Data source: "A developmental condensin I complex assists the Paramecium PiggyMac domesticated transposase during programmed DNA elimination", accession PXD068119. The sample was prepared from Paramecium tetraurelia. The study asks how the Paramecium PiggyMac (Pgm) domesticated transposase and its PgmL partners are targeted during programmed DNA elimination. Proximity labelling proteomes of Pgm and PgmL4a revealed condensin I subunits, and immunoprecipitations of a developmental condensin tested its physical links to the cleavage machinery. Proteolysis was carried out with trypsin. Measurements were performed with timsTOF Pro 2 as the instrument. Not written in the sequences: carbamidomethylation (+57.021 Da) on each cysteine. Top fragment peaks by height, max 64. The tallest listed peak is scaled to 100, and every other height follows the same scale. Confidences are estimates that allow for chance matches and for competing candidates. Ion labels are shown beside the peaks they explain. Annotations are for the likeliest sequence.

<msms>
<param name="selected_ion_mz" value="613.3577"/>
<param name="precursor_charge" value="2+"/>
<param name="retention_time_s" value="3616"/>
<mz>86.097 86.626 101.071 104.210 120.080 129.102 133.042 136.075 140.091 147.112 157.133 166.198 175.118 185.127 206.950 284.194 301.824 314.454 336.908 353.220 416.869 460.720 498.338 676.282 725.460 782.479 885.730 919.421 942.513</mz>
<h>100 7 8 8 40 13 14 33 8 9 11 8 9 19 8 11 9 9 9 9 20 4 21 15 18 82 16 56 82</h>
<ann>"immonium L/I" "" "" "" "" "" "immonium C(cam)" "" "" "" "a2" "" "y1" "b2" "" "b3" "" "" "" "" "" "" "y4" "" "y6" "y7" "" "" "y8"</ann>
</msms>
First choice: LAVCGLNPIIR
How sure: 0.99
Other contenders: n/a
Error: -0.3 ppm | Backbone bonds with an ion: 6 of 10 | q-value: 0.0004